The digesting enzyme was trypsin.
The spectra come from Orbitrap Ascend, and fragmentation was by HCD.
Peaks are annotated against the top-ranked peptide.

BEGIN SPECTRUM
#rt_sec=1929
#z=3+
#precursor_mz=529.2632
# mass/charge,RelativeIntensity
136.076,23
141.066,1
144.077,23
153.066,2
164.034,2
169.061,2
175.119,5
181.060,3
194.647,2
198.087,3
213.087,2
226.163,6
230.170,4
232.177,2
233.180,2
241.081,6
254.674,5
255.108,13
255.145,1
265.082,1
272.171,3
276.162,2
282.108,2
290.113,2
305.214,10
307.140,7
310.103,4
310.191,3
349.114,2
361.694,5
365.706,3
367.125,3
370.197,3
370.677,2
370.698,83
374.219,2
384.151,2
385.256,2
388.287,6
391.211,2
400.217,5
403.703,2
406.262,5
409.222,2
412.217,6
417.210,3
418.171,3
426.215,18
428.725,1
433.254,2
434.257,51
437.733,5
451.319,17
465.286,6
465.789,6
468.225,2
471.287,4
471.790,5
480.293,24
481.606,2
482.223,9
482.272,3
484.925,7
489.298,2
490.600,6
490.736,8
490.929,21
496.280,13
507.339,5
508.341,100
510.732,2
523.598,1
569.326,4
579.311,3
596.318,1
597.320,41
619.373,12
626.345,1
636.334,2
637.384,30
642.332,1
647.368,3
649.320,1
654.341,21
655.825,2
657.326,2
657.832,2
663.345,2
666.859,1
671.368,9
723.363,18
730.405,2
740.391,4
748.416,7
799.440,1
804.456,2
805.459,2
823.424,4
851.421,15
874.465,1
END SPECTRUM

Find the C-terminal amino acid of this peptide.
The residue is lysine (K).

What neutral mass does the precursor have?
From (m/z − 1.00728) × 3 we get 1584.768 Da.

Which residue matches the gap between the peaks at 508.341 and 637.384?
Gap: 129.043 | Match: glutamate (E) | Residue mass: 129.043

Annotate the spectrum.
451.319 -> y(1), 226.163 -> y(1)^2+, 508.341 -> y(2), 254.674 -> y(2)^2+, 637.384 -> y(3), 434.257 -> b(1), 597.320 -> b(2), 654.341 -> b(3), 619.373 -> y(3)-18, 310.191 -> y(3)-18^2+, 748.416 -> y(4)-17, 374.219 -> y(4)-18^2+, 579.311 -> b(2)-18, 636.334 -> b(3)-18, 723.363 -> b(4)-98, 851.421 -> b(5)-98, 406.262 -> a(1), 569.326 -> a(2), 626.345 -> a(3), 136.076 -> imm Y, 305.214 -> cleaved tag

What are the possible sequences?
(+304.21)-EYGS(+79.97)QEGK(+304.21)
Assignment confidence: near certain
Alternative assignments: none